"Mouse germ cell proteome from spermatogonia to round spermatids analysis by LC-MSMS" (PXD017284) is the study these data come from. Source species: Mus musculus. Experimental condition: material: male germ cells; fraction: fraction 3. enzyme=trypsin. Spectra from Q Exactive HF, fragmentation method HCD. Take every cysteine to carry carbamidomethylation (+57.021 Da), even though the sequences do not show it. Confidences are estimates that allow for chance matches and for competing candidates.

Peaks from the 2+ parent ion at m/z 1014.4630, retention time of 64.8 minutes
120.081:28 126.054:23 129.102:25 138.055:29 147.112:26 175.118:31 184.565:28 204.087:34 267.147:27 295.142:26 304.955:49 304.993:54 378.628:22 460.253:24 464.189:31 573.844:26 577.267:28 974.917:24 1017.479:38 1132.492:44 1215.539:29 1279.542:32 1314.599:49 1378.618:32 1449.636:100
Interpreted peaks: 175.12 (y1 +R) | 464.19 (y3 +CE) | 577.27 (y4 +I) | 1017.48 (y8) | 1132.49 (y9 +D) | 1279.54 (y10 +M[+15.9949]) | 1378.62 (y11 +V) | 1449.64 (y12 +A) | 295.14 (b2 +FF) | 1215.54 (y10-CH4SO) | 1314.60 (y11-CH4SO) | 267.15 (a2) | 120.08 (Imm-F)
Leading candidate: FFGNLAVM[+15.9949]DSPQQICER, probability 0.99
Chemical formula: C87H134N24O28S2; Intensity explained: 58%; Protein: 26S proteasome non-ATPase regulatory subunit 5 (Psmd5, Q8BJY1); Location: 276-292; Species: Mus musculus